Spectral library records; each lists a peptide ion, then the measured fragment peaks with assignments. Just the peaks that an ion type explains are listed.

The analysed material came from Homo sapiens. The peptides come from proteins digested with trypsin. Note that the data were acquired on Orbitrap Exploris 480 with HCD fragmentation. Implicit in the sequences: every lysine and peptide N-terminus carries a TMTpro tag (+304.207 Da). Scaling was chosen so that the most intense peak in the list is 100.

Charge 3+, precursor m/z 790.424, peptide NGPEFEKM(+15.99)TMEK
120.081 17 F immonium
305.215 100 tag ion
391.264 17 a1+
419.257 44 b1+
451.320 65 y1+
476.279 17 b2+
580.360 13 y2+
702.374 28 b4+
711.403 45 y3+
769.096 12 precursor-CH4SO+++
812.451 24 y4+
821.447 17 a5+
849.445 19 b5+
895.490 26 y5-CH4SO+
978.482 32 b6+
Probability: 0.99